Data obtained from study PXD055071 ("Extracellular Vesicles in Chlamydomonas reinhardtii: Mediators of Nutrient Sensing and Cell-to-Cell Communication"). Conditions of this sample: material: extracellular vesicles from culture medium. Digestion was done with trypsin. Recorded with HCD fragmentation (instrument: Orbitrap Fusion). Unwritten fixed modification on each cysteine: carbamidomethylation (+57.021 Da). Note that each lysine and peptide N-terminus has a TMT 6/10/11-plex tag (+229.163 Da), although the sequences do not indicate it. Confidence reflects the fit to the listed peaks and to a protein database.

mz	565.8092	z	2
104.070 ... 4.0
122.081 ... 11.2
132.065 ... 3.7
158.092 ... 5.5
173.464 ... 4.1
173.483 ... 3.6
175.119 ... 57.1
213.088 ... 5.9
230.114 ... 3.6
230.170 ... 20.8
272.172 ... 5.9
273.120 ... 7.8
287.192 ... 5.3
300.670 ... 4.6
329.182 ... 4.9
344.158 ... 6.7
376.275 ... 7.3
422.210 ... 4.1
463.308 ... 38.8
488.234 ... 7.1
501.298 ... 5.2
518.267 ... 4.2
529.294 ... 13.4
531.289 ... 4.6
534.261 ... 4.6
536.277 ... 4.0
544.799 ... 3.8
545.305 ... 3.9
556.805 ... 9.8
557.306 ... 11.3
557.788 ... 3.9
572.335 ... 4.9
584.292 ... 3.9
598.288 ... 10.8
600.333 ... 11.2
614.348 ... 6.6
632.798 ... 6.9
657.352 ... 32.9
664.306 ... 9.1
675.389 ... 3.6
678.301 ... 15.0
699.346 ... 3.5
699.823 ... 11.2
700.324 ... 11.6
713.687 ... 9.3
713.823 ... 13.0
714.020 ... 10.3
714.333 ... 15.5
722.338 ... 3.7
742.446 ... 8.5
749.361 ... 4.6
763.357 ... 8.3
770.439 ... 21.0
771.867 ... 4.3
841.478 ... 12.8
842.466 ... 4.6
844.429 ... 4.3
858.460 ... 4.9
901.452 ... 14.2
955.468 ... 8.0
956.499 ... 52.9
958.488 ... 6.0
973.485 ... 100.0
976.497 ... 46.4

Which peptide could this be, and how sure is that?
GGGQAGLADR (prob. 99%)

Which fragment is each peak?
y1 175.119, y5 531.289, y9 844.429, b1 287.192, b4 529.294, b5 600.333, b6 657.352, b7 770.439, b8 841.478, b9 956.499, y1-NH3 158.092, y2-NH3 273.120, y3-NH3 344.158, a4 501.298, a5 572.335, a7 742.446, prec-H2O++ 556.805, tag ion 230.170, prec-H2O++ isotope 557.306

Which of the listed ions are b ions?
b1, b4, b5, b6, b7, b8 and b9.

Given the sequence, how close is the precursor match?
Referenced to the computed m/z of 565.8094, the error is -0.4 ppm.

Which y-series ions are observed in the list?
y1, y5 and y9.